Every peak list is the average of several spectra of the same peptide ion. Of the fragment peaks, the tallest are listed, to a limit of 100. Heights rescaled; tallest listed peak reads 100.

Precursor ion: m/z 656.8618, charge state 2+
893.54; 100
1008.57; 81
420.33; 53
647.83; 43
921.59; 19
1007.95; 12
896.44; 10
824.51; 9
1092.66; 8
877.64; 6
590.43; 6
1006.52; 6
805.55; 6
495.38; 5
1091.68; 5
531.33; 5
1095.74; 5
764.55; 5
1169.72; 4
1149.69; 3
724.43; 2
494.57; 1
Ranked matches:
1) (+304.21)-LATSGAN(+0.98)FAR | very likely, 90%
Mods: an iTRAQ 8-plex tag on the N-terminus and deamidation on N7
Formula: C50[13C]7H93N16[15N]O18
Theoretical neutral mass: 1311.7090 Da
Protein's organism: Arabidopsis thaliana
Fragment assignments:
b3	590.43
precursor-18^2+	647.83
b6	805.55
y8	824.51
y9-18	877.64

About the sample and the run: The material is from Arabidopsis thaliana. For these spectra the fragmentation method was CID. Low-resolution MS/MS; allow 0.5 m/z on fragment masses.